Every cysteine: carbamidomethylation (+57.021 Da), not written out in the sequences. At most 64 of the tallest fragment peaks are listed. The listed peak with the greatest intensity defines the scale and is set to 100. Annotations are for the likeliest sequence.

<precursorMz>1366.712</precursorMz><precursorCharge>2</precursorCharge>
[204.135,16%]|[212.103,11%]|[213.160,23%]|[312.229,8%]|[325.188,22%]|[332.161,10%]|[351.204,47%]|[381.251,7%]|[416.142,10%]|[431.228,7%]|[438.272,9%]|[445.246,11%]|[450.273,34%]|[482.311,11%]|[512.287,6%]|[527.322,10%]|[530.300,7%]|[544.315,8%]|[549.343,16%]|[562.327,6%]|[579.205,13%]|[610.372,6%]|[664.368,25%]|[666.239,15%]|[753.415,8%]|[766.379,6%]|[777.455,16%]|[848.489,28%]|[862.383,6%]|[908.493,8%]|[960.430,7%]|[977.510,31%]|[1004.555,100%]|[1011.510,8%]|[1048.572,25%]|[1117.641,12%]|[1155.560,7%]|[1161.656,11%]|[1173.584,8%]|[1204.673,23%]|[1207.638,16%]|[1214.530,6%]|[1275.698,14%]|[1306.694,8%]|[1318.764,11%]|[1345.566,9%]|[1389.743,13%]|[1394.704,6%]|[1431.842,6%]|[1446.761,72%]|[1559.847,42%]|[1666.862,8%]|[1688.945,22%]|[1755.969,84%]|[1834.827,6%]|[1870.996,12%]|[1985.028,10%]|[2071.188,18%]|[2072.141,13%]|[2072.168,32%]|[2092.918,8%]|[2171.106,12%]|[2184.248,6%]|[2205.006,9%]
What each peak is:
| m/z | ion |
|---|---|
| 204.14 | y2 |
| 351.20 | y3 |
| 450.27 | y4 |
| 549.34 | y5 |
| 664.37 | y6 |
| 777.46 | y7 |
| 848.49 | y8 |
| 1048.57 | y10 |
| 1161.66 | y11 |
| 1275.70 | y12 |
| 1389.74 | y13 |
| 1446.76 | y14 |
| 1559.85 | y15 |
| 1755.97 | y17 |
| 1871.00 | y18 |
| 1985.03 | y19 |
| 2171.11 | y21 |
| 213.16 | b2 |
| 312.23 | b3 |
| 562.33 | b5 |
| 1173.58 | b11 |
| 381.25 | b4-H2O |
| 544.32 | b5-H2O |
| 960.43 | b9-NH3 |
| 1666.86 | b16-H2O |
| 416.14 | GEND internal |
First choice: VLVSYGENDPVLGNNLAEALDVVFGK
Confidence: very high, 99%
Other possibilities: -
Mods: none | Molecular formula: C123H194N30O40 | Monoisotopic mass: 2731.4069 Da | Explained intensity: 52% | Cleavages seen: 19 of 25 | Neutral mass: 2731.409 Da | Order not shown by the fragments: V1-L2, S4-Y5, G6-E7, P10-V11, A17-E18, G25-K26

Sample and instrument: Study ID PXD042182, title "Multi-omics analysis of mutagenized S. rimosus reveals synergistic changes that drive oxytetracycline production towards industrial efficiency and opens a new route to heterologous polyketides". Derived from Streptomyces rimosus subsp. rimosus. Sample conditions: material: cells. Enzymatic digestion was performed using trypsin. Measurements were performed with Q Exactive HF as the instrument. Multiply charged fragments may be listed at their singly charged m/z, since the data were charge-deconvoluted.